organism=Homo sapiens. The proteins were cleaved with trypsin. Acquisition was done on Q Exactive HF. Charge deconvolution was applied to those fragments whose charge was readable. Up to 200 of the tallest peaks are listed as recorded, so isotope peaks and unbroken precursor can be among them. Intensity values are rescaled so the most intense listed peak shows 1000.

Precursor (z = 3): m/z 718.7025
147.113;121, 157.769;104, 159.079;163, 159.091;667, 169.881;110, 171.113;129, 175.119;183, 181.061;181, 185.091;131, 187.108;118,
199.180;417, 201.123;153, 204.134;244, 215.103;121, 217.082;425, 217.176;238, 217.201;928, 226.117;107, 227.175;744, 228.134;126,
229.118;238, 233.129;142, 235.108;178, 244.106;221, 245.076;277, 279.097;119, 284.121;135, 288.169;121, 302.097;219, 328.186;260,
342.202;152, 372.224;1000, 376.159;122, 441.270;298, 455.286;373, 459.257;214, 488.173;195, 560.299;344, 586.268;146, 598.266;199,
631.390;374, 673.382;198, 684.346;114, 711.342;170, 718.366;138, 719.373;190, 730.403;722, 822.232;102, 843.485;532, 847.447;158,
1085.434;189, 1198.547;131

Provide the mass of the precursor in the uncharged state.
Neutral mass: 2153.086 Da; formula: (m/z − 1.00728) × 3.

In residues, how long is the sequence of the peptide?
Length: 20 residues.

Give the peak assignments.
- y1, 147.113
- y2, 204.134
- y4, 372.224
- y5, 459.257
- y6, 560.299
- y7, 673.382
- y8, 730.403
- y9, 843.485
- b2, 245.076
- b3, 302.097
- b4, 488.173
- b9, 1085.434
- y2-NH3, 187.108
- y7-H2O(2+), 328.186
- a2, 217.082
- internal LG, 171.113
- internal SP, 185.091
- internal LI-CO, 199.180
- internal PAG, 226.117
- internal LI, 227.175
- internal GW, 244.106
- imm. W, 159.091

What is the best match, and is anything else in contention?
{"DEGWLAEHM[Oxidation]LILGITSPAGK": 0.99}

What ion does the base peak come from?
That's y4 at m/z 372.224, in other words the last 4 residues (PAGK), charge 1+.

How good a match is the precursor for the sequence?
Using the theoretical m/z of 718.7015, one obtains an error of +1.4 ppm.